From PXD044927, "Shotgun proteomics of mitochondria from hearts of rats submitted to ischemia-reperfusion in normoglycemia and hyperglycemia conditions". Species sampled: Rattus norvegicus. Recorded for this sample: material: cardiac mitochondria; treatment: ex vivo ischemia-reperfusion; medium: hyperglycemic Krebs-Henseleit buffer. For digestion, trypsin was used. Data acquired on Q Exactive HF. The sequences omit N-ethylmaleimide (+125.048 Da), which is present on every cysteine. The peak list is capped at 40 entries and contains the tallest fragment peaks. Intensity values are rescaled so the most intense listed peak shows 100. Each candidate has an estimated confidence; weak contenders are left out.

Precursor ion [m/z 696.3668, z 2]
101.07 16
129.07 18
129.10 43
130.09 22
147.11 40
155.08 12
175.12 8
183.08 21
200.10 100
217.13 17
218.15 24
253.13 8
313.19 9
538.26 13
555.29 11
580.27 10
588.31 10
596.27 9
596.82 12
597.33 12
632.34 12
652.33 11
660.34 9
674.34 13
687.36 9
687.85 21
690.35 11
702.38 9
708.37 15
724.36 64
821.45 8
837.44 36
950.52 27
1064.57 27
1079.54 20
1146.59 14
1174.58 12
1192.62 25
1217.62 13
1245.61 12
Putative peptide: AQLEEIKQSSMK
Match confidence: firm
Chemical formula: C58H102N16O21S | Error: +4.6 ppm | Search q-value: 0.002 | From protein: ATP synthase peripheral stalk subunit b, mitochondrial (Atp5pb, P19511) | Position in protein: 133-144 | Organism: Rattus norvegicus | Precursor neutral mass: 1390.719 Da | Termini: one end was not made by the enzyme | Order not shown by the fragments: A1-Q2, Q8-M11
Ions assigned:
147.11 → y1
580.27 → y5
708.37 → y6
821.45 → y7
1079.54 → y9
1192.62 → y10
596.82 → y10++
200.10 → b2
313.19 → b3
1245.61 → b11
129.10 → y1-H2O
130.09 → y1-NH3
690.35 → y6-H2O
588.31 → y10-NH3++
652.33 → y11-NH3++
183.08 → b2-NH3
1217.62 → a11
687.36 → precursor-H2O++
687.85 → precursor-NH3++
101.07 → imm. Q